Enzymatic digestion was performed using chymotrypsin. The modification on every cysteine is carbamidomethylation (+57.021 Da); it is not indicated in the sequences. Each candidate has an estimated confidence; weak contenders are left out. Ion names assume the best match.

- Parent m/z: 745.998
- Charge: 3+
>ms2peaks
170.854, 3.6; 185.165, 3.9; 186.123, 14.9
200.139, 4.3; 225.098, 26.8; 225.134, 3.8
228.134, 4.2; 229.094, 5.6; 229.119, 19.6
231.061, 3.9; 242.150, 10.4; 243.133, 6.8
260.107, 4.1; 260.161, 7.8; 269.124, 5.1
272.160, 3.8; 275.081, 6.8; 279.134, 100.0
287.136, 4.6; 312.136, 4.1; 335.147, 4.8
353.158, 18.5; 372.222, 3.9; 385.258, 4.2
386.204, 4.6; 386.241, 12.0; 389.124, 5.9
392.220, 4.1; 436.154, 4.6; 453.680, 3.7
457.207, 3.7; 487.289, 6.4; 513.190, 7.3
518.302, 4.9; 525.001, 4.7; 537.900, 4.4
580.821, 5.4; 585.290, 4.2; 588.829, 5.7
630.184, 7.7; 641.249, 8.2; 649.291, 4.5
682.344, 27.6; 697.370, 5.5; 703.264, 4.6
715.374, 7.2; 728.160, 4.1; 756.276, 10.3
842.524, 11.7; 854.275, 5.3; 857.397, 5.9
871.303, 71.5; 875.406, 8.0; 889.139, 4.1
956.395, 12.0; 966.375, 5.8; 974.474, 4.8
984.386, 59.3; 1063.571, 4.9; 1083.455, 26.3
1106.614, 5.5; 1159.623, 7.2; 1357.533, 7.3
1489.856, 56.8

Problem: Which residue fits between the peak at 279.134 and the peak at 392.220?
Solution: Gap 113.086: leucine or isoleucine (L/I), residue mass 113.084.

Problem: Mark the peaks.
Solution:
m/z 279.13: y2
m/z 392.22: y3
m/z 225.10: b2
m/z 353.16: b3
m/z 513.19: b4
m/z 641.25: b5
m/z 756.28: b6
m/z 871.30: b7
m/z 436.15: b7^2+
m/z 984.39: b8
m/z 1083.46: b9
m/z 1357.53: b11
m/z 335.15: b3-H2O
m/z 854.28: b7-NH3
m/z 966.38: b8-H2O
m/z 956.40: a8
m/z 186.12: internal-GK
m/z 229.09: internal-NN
m/z 229.12: internal-DI
m/z 231.06: internal-DD
m/z 260.11: internal-VC
m/z 275.08: internal-CN
m/z 386.24: internal-SGKI
m/z 389.12: internal-CNN

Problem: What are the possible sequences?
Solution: SHQCQDDIVCNNTSGKIPY
How sure: secure, 99%

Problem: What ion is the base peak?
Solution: Ion: y2. m/z: 279.134. Corresponds to the last 2 residues (PY), charge 1+.